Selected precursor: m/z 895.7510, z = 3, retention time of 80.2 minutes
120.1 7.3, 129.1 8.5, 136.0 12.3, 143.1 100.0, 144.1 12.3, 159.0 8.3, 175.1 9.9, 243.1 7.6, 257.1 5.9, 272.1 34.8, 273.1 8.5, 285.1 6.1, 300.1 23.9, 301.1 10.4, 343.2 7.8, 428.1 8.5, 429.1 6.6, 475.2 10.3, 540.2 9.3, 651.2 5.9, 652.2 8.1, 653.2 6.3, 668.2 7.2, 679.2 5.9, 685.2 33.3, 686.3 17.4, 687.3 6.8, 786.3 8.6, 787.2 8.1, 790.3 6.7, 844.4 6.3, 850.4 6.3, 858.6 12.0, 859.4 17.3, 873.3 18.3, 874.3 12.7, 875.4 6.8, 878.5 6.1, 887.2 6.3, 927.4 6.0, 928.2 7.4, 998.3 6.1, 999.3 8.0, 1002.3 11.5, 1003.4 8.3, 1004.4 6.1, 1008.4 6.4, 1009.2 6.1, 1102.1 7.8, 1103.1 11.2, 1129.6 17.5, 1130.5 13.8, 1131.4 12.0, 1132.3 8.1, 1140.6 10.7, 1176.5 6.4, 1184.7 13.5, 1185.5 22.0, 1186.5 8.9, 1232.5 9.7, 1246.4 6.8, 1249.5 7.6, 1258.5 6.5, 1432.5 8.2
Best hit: (cam)-IEQGANWIHFADDEESTPIWNR
P(correct): 60%
Could also be: IE(cam)QGANWIHFADDEESTPIWNR - 25%; anything else - 15%
The site of the modification is ambiguous.
Measured neutral mass: 2684.231 Da
Peak labels (top candidate):
120.1 7.3 <imm(F)>, 129.1 8.5 <?>, 136.0 12.3 <?>, 143.1 100.0 <a1+>, 144.1 12.3 <?>, 159.0 8.3 <imm(W)>, 175.1 9.9 <y1+>, 243.1 7.6 <b4++>, 257.1 5.9 <?>, 272.1 34.8 <a2+>, 273.1 8.5 <?>, 285.1 6.1 <?>, 300.1 23.9 <b2+>, 301.1 10.4 <?>, 343.2 7.8 <y5++>, 428.1 8.5 <b3+>, 429.1 6.6 <?>, 475.2 10.3 <y3+>, 540.2 9.3 <?>, 651.2 5.9 <?>, 652.2 8.1 <b6-H2O+>, 653.2 6.3 <?>, 668.2 7.2 <y5-NH3+>, 679.2 5.9 <?>, 685.2 33.3 <y5+>, 686.3 17.4 <y5+ isotope>, 687.3 6.8 <?>, 786.3 8.6 <y6+>, 787.2 8.1 <?>, 790.3 6.7 <y13++>, 844.4 6.3 <?>, 850.4 6.3 <?>, 858.6 12.0 <?>, 859.4 17.3 <?>, 873.3 18.3 <y7+>, 874.3 12.7 <y7+ isotope>, 875.4 6.8 <?>, 878.5 6.1 <?>, 887.2 6.3 <?>, 927.4 6.0 <?>, 928.2 7.4 <?>, 998.3 6.1 <?>, 999.3 8.0 <y16-H2O++>, 1002.3 11.5 <y8+>, 1003.4 8.3 <y8+ isotope>, 1004.4 6.1 <?>, 1008.4 6.4 <y16++>, 1009.2 6.1 <?>, 1102.1 7.8 <?>, 1103.1 11.2 <?>, 1129.6 17.5 <y19++>, 1130.5 13.8 <?>, 1131.4 12.0 <y9+>, 1132.3 8.1 <y9+ isotope>, 1140.6 10.7 <?>, 1176.5 6.4 <?>, 1184.7 13.5 <y20-H2O++>, 1185.5 22.0 <?>, 1186.5 8.9 <?>, 1232.5 9.7 <?>, 1246.4 6.8 <y10+>, 1249.5 7.6 <?>, 1258.5 6.5 <y21++>, 1432.5 8.2 <y12+>

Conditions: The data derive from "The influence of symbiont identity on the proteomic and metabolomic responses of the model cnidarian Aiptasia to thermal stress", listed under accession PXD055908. Organism: Exaiptasia diaphana. Recorded for this sample: material: host tissue fraction (symbionts removed). Peptides were generated by digestion with trypsin. Acquired on Orbitrap Fusion Lumos with HCD. Fragment m/z values are accurate only to about 0.5.